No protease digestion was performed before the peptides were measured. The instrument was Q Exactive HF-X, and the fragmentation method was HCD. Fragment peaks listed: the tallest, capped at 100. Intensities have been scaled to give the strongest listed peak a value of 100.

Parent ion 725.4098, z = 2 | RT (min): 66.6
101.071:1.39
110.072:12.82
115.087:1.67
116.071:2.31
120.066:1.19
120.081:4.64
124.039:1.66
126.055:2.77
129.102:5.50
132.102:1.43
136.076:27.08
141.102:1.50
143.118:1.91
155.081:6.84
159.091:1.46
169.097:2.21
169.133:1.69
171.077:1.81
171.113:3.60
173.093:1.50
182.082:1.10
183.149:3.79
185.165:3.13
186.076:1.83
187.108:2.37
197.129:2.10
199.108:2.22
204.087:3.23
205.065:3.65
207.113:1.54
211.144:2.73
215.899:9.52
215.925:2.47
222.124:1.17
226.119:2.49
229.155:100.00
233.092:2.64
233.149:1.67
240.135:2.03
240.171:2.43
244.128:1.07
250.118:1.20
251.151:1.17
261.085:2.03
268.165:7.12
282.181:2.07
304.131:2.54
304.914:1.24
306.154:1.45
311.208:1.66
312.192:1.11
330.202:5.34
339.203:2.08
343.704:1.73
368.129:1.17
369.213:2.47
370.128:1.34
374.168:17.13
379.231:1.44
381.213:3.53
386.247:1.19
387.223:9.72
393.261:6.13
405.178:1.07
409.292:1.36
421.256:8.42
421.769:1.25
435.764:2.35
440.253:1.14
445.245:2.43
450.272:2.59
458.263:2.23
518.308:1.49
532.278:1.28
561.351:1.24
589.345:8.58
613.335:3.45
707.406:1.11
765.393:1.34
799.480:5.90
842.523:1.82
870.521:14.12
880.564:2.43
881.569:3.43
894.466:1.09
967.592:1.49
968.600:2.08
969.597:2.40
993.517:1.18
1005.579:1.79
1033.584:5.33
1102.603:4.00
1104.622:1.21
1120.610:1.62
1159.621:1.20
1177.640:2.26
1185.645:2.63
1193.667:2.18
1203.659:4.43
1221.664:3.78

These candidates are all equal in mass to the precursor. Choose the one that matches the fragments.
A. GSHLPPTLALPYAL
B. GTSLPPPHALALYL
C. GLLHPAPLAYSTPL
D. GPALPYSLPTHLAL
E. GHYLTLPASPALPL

Option C. Series b and y, matched ions: 1 for A, 1 for B, 14 for C, 4 for D and 3 for E.

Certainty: 0.99
Annotation:
  229.155 y2
  136.076 imm(Y)
  870.521 b9
  110.072 imm(H)
  589.345 b6
  421.256 b4
  393.261 a4
  799.480 b8
  330.202 y3
  1033.584 b10
  1203.659 b12-H2O
  1102.603 b11-H2O
  1221.664 b12
  171.113 b2
  613.335 internal-PAPLAY
  211.144 y2-H2O
  450.272 internal-PAPLA
  445.245 internal-PLAY
  435.764 b9++
  199.108 internal-TP
  169.097 internal-PA
  1193.667 a12
  282.181 internal-APL
  143.118 a2
  842.523 a9
  343.704 b7++
  1120.610 b11
  141.102 internal-PA-CO
  518.308 b5
  306.154 internal-HPA
  379.231 internal-PAPL
  132.102 y1
  532.278 internal-PLAYS
  561.351 a6
  251.151 internal-LH
  312.192 y3-H2O